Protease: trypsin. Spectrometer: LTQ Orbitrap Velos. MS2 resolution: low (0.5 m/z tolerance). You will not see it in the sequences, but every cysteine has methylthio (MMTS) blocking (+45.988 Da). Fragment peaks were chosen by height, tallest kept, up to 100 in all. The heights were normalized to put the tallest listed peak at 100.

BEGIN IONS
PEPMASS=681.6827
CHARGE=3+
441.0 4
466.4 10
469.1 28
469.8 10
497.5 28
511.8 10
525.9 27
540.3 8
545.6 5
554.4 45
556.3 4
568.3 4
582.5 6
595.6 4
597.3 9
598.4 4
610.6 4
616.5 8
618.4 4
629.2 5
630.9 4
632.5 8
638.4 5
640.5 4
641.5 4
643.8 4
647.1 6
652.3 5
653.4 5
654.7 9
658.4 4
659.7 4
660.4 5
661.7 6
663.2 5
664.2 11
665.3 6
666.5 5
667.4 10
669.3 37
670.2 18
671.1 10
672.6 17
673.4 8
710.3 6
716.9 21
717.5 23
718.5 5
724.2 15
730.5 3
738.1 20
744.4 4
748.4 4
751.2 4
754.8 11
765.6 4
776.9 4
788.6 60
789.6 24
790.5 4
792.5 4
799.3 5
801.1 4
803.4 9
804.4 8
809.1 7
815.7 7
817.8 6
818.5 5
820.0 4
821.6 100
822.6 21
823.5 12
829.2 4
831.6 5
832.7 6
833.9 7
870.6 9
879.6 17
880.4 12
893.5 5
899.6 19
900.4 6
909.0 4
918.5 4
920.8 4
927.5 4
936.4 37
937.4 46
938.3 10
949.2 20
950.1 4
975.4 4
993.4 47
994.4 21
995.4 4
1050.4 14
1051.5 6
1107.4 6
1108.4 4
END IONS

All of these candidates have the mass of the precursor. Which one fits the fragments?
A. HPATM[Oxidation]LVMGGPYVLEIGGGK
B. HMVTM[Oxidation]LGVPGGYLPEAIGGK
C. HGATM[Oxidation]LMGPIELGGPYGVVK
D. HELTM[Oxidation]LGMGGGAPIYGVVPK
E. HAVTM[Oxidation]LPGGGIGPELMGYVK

Answer: E

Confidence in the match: near certain, 99%
Annotation: 525.9 -> b11²⁺; 554.4 -> b12²⁺; 556.3 -> b5; 597.3 -> y5; 598.4 -> y5 iso1; 667.4 -> b14²⁺; 669.3 -> b6; 670.2 -> b6 iso1; 710.3 -> y6; 724.2 -> b15²⁺; 744.4 -> y15²⁺; 899.6 -> b18²⁺; 936.4 -> y8; 937.4 -> b10; 938.3 -> b10 iso1; 949.2 -> b19²⁺; 975.4 -> y9-H2O; 993.4 -> y9; 994.4 -> y9 iso1; 1107.4 -> b12; 1108.4 -> b12 iso1